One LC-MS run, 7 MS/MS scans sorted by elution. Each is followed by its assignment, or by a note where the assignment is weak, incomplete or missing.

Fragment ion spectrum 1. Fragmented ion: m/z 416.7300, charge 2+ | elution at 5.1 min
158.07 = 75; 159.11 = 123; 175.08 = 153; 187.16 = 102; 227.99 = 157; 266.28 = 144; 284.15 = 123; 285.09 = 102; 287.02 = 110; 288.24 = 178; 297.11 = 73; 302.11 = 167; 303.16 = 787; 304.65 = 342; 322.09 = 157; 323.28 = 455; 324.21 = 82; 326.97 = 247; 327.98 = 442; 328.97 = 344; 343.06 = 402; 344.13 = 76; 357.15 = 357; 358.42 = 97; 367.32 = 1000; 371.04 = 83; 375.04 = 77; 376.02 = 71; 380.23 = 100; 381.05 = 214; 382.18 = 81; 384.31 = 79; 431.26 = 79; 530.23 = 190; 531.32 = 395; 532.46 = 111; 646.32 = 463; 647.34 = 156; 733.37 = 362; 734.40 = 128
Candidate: VSDLDRK (moderate, 75%)
Measured neutral mass: 831.445 Da
Explained peaks: 159.11 a2, 187.16 b2, 266.28 y4^2, 284.15 b3-H2O, 302.11 b3, 303.16 y2, 367.32 y6^2, 530.23 b5, 531.32 y4, 532.46 y4 isotope, 646.32 y5, 647.34 y5 isotope, 733.37 y6, 734.40 y6 isotope

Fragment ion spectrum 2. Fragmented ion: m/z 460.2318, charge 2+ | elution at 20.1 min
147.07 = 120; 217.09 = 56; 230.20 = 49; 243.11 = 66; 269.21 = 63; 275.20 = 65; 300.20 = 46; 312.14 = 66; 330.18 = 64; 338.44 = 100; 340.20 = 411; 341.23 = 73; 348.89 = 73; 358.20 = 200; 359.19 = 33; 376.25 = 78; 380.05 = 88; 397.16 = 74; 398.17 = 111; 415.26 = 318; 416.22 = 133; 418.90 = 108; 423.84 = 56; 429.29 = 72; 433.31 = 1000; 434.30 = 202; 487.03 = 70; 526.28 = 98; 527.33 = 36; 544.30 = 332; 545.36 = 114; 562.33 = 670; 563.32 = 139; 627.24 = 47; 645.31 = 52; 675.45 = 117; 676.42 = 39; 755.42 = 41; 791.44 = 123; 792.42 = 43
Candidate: unknown
Measured neutral mass: 918.449 Da

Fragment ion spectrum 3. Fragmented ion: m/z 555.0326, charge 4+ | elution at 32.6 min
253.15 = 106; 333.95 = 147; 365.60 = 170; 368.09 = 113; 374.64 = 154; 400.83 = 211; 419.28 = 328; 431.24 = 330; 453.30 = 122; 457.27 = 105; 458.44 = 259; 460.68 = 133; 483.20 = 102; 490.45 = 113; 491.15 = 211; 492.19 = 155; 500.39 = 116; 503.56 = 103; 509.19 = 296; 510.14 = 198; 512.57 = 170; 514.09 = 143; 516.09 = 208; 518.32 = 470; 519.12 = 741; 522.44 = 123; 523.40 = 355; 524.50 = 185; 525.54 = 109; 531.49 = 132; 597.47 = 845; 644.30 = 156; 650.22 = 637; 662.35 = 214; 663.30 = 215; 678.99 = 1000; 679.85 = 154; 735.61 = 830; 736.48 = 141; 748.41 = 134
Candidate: LRPM[+15.9949]SM[+15.9949]LYYDDGQNIIKK (strong, 90%)
Calculated monoisotopic mass: 2216.0970 Da
Measured neutral mass: 2216.101 Da
Explained peaks: 253.15 b2-NH3, 374.64 b6^2, 431.24 b7^2, 458.44 y8^2, 514.09 b4, 516.09 y9^2, 597.47 y10^2, 650.22 y16^3, 678.99 y11^2, 735.61 y12^2, 748.41 b6

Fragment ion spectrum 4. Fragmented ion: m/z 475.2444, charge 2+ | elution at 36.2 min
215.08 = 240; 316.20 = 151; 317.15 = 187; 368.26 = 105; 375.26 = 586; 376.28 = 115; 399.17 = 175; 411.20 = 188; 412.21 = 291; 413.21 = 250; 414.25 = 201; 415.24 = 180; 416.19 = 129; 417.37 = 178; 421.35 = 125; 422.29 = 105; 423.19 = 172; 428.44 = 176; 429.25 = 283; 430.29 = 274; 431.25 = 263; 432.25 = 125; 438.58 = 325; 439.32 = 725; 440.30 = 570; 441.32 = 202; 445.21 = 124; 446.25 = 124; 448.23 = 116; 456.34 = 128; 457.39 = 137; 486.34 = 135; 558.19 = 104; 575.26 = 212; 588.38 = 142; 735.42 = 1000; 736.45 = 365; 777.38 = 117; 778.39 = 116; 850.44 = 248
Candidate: VDFNVPMK (moderate, 80%)
Measured neutral mass: 948.474 Da
Explained peaks: 215.08 b2, 368.26 y6^2, 375.26 y3, 376.28 y3 isotope, 448.23 a4, 558.19 b5-NH3, 575.26 b5, 588.38 y5, 735.42 y6, 736.45 y6 isotope, 850.44 y7

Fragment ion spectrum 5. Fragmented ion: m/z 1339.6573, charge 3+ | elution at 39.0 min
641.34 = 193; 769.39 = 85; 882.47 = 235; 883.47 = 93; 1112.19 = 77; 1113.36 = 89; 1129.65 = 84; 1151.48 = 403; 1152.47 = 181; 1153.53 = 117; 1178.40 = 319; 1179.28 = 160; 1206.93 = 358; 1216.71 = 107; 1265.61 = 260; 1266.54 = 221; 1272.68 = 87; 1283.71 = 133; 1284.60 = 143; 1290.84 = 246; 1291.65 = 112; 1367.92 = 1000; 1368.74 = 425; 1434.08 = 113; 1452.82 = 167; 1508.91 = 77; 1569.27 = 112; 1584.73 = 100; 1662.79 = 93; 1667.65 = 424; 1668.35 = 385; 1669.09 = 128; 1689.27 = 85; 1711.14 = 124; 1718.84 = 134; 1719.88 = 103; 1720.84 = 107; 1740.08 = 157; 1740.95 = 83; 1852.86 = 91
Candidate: LM[+15.9949]RLAC[+57.0215]PAPSGKSEVPERPNNC[+57.0215]YAGPSNVGAGSLDISK selected as M+1 (very weak, 35%); else LENVAGPRSADEADELPPDLPKPPSPAPSSEDPGLAQPR (very weak, 5%)
More than one peptide fits the precursor and some of the fragments.
Measured neutral mass: 4015.950 Da (M+1 peak)
Explained peaks under the best match: 769.39 y22^3, 882.47 b23^3, 1129.65 y12-H2O, 1283.71 y14-H2O, 1284.60 y14-NH3, 1290.84 b37^3

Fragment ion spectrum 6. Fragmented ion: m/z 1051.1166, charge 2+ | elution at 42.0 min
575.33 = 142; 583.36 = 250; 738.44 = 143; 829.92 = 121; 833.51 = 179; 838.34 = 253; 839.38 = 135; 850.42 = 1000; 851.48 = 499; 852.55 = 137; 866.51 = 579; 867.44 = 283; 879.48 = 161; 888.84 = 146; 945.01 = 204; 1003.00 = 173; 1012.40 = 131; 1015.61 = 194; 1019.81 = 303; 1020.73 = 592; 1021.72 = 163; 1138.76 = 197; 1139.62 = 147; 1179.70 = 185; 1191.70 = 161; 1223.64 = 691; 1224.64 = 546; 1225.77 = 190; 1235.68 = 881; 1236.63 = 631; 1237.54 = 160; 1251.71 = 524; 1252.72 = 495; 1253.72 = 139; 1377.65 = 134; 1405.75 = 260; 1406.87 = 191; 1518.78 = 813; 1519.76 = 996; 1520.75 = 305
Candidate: VLLTRPGEGGTGLPGPPLITR (strong, 90%)
Calculated monoisotopic mass: 2100.2055 Da
Measured neutral mass: 2100.219 Da
Explained peaks: 583.36 b5, 833.51 y8-NH3, 850.42 y8, 851.48 y8 isotope, 866.51 b8, 867.44 b8 isotope, 879.48 y18-H2O^2, 945.01 y19^2, 1020.73 y10, 1021.72 y10 isotope, 1235.68 y13, 1236.63 y13 isotope, 1251.71 b13, 1252.72 b13 isotope, 1405.75 b15, 1406.87 b15 isotope, 1518.78 y16

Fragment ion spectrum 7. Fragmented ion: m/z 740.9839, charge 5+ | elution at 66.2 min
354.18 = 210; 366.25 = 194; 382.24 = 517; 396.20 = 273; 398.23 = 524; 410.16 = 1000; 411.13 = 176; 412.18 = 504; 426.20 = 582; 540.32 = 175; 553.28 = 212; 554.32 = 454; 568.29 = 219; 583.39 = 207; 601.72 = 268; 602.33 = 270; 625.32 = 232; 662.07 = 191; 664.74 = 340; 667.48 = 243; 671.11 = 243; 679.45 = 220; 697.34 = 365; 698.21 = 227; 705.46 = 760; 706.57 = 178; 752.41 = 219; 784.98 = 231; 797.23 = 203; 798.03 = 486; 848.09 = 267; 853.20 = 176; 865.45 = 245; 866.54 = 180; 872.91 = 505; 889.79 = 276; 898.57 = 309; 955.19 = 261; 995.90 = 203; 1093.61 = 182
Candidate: NVVFSPYGVASVLAM[+15.9949]LQLTTGGETQQQIQAAMGFK (weak, 60%)
Measured neutral mass: 3699.883 Da
Explained peaks: 553.28 y5, 625.32 y11^2, 752.41 y7, 848.09 y16^2, 865.45 y8, 898.57 y17^2, 955.19 y18^2, 1093.61 a11

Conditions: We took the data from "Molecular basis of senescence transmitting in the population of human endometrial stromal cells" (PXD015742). Sample organism: Homo sapiens. The sample was digested using trypsin. The spectra were recorded on LTQ Orbitrap Velos. The fragment scans are low resolution (about ±0.5 m/z).